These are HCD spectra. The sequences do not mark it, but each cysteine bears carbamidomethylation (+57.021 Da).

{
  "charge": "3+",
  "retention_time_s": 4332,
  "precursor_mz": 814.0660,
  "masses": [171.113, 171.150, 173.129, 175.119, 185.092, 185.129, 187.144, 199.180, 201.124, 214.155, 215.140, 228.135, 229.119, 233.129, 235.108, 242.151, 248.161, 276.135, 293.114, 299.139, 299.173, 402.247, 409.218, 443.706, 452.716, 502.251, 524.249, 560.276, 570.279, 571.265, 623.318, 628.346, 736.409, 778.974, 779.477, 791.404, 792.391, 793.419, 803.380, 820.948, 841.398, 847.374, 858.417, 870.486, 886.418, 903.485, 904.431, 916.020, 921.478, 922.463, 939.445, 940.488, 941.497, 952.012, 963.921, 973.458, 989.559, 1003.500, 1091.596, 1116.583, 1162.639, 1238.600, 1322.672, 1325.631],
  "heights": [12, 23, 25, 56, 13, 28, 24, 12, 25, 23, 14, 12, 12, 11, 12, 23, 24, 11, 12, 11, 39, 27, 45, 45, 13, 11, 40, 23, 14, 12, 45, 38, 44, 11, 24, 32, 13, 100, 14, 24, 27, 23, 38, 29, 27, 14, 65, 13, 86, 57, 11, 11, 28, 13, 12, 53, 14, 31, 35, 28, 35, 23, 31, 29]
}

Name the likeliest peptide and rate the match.
1. ALNFNPSNPYCAGIQGIVDAYR - confident

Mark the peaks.
y7 = 793.419 | y8 = 921.478 | y1 = 175.119 | y5 = 623.318 | y3 = 409.218 | y6 = 736.409 | y4 = 524.249 | b3 = 299.173 | b8 = 858.417 | y11 = 1162.639 | y10 = 1091.596 | y12 = 1322.672 | b2 = 185.129 | b8-NH3 = 841.398 | internal AGI = 242.151 | b5 = 560.276 | y8-H2O = 903.485 | internal NPS = 299.139